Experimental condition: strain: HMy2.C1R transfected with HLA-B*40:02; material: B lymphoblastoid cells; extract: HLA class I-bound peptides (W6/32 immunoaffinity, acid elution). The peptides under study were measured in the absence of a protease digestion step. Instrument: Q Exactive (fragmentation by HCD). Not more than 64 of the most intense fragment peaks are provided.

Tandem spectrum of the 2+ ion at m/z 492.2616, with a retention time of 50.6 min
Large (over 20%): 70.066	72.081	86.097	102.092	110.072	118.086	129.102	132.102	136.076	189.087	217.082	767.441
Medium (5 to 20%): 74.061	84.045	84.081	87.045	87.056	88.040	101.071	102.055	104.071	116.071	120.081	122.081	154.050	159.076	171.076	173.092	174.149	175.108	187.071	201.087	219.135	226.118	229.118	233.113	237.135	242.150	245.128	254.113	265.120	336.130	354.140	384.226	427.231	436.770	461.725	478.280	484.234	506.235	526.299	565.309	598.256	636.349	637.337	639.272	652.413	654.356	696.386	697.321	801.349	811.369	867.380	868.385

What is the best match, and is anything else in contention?
SELQVHSAL (very high)

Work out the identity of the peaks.
86.097: Imm-L/I; 72.081: Imm-V; 217.082: b2+; 189.087: a2+; 132.102: y1+; 767.441: y7+; 110.072: Imm-H; 427.231: y4+; 102.055: Imm-E; 636.349: y6-H2O+; 654.356: y6+; 526.299: y5+; 159.076: int. SA; 84.045: Imm-E-H2O; 637.337: y6-NH3+; 242.150: int. LQ; 384.226: y7++; 101.071: Imm-Q; 237.135: int. VH; 478.280: int. LQVH